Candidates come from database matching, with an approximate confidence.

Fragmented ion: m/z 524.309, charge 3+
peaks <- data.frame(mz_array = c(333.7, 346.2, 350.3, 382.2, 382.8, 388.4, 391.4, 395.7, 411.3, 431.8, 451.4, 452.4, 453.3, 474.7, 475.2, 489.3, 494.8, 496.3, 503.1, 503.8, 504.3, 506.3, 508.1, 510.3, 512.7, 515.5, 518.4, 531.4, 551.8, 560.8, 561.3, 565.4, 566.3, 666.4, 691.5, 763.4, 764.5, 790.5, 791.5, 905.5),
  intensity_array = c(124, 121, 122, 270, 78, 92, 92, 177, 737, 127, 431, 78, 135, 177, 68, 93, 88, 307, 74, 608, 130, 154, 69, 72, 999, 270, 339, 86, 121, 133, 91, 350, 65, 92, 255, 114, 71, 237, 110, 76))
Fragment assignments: 391.4 [y4++], 395.7 [b4++], 451.4 [y1], 452.4 [y1 13C], 453.3 [b5++], 494.8 [b6-H2O++], 503.8 [b6++], 518.4 [p-H2O+++], 531.4 [b2], 551.8 [b7-H2O++], 560.8 [b7++], 565.4 [y2], 566.3 [y2 13C], 666.4 [y3], 691.5 [b3], 790.5 [b4], 791.5 [b4 13C], 905.5 [b5]
Rank 1: [TMTpro]-LLC[Carbamidomethyl]VDTNK[TMTpro] (prob. 0.99)
Chemical formula: C56[13C]14H121N13[15N]4O20S
Monoisotopic mass: 1569.9046 Da
Matched intensity: 44%
Cleavages seen: 6 of 7
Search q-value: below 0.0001
From protein: Secreted protein (KY5_7878, A0A291QN11)
Order not shown by the fragments: L1-L2

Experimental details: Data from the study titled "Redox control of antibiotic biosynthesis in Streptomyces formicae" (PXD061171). organism=Streptomyces formicae. Sample details: material: whole-cell biomass; medium: SFM agar; time: 5 days growth. The digestion used trypsin. Spectra were acquired by CID fragmentation; the instrument was Orbitrap Eclipse. Fragment tolerance: 0.5 m/z.